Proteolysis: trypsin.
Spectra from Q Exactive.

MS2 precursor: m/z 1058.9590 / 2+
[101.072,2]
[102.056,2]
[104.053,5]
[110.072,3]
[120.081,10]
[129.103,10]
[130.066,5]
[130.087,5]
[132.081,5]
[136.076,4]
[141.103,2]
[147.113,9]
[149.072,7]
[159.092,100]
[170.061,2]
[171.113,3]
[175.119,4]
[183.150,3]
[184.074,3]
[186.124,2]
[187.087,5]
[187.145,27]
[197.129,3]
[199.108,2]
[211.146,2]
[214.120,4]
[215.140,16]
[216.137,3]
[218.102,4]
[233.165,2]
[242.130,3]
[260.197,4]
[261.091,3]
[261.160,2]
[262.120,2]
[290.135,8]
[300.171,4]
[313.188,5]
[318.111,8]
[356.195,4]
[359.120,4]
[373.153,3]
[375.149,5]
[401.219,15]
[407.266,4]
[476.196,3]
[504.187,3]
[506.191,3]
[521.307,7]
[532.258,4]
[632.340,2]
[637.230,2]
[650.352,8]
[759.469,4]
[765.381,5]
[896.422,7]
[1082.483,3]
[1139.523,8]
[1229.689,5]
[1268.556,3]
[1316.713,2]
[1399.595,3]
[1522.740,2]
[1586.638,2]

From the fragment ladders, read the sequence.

For precursor m/z 1058.9590 and charge 2+: neutral mass 2115.903 Da.

y series, read from the C-terminus, beginning at water plus a proton (19.018):
y1 147.113: +128.095 = K
y2 260.197: +113.084 = L/I
y3 407.266: +147.069 = F
y4 521.307: +114.041 = N
y5 650.352: +129.045 = E
y6 765.381: +115.029 = D
y7 896.422: +131.041 = M
y8 1082.483: +186.061 = W
y9 1139.523: +57.040 = G
y10 1268.556: +129.033 = E
y11 1399.595: +131.039 = M
Going from the last y ion to the whole peptide (MH+): 717.32 = residues not identified by this step

Reading the b ions from the N-terminus, with a proton (1.007) as the start:
b2 215.140: +214.133 = maybe L/I + T; order not shown
b3 401.219: +186.079 = W
b4 532.258: +131.039 = M

Given the precursor mass, the b ion at 532.258 and the y ion at 1399.595 break bonds that are 186.07 apart: maybe W, or A + D, or E + G; order not shown

Putting the steps together: {214.133}WM{186.07}MEGWMDENFLK. This is not a full sequence. Each L may be isoleucine.

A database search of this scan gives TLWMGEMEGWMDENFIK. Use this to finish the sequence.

The gap of 214.133 is TL, calculated 214.132.
The gap of 186.07 is GE, calculated 186.064.
Whole peptide: calculated 2115.910 Da, measured 2115.903.

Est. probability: 99%
Peak identities: 102.056 is imm. E, 104.053 is imm. M, 120.081 is imm. F, 129.103 is y1-H2O, 130.087 is y1-NH3, 147.113 is y1, 159.092 is imm. W, 187.145 is a2, 197.129 is b2-H2O, 215.140 is b2, 233.165 is FI-CO internal, 260.197 is y2, 261.091 is EM internal, 261.160 is FI internal, 262.120 is NF internal, 300.171 is LW internal, 318.111 is MGE internal, 359.120 is DEN internal, 373.153 is EGW internal, 375.149 is WMG internal, 401.219 is b3, 407.266 is y3, 506.191 is DENF internal, 521.307 is y4, 532.258 is b4, 632.340 is y5-H2O, 650.352 is y5, 765.381 is y6, 896.422 is y7, 1082.483 is y8, 1139.523 is y9, 1268.556 is y10, 1399.595 is y11